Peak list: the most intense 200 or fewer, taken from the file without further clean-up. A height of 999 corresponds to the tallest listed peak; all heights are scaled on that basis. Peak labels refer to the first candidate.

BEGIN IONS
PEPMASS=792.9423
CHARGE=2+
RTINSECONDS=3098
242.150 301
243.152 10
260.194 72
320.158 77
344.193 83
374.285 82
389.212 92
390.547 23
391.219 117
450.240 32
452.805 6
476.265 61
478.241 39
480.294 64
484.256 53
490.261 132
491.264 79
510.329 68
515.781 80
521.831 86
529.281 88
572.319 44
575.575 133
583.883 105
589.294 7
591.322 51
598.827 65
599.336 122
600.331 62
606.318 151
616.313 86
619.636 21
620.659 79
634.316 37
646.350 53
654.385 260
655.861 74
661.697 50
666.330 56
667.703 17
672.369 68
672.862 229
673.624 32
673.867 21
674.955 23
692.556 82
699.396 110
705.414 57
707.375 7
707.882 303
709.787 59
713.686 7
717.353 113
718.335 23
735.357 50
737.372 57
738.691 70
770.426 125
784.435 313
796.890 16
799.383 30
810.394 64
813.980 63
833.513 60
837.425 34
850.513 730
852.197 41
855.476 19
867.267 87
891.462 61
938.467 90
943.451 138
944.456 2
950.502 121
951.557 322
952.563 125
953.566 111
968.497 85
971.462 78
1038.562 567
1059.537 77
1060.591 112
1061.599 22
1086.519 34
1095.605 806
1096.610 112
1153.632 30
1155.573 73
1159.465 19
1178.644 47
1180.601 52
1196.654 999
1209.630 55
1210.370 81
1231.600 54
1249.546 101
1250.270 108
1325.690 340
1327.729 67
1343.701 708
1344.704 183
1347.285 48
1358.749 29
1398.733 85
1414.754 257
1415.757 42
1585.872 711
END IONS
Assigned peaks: 242.15 is b2; 243.15 is b2 13C; 260.19 is y2; 320.16 is int AFT; 389.21 is b3; 490.26 is b4; 491.26 is b4 13C; 510.33 is y4; 529.28 is b5-H2O; 591.32 is int PVGSHI; 598.83 is y12++; 606.32 is a6; 616.31 is b6-H2O; 634.32 is b6; 654.39 is y6; 672.37 is y13++; 707.88 is y14++; 717.35 is b7-H2O; 735.36 is b7; 784.44 is precursor-NH3++; 850.51 is y8; 951.56 is y9; 952.56 is y9 13C; 953.57 is y9 13C2; 1095.61 is y11; 1096.61 is y11 13C; 1178.64 is y12-H2O; 1196.65 is y12; 1325.69 is b13; 1343.70 is y13; 1344.70 is y13 13C; 1414.75 is y14; 1415.76 is y14 13C
Putative peptide: (+57.02)-IAFTGSTPVGSHILK
How sure: 85%
Mods: carbamidomethylation on the N-terminus
Formula: C72H117N19O21
Monoisotopic mass: 1583.8671 Da
Precursor mass error: +1.8 ppm
Backbone bonds with an ion: 9 of 14
Observed mass: 1583.870 Da
Residues the ladder does not order: G5-S6, P8-V9, G10-S11, H12-I13, L14-K15

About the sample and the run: Proteolytic enzyme: trypsin. Data acquired on timsTOF Pro.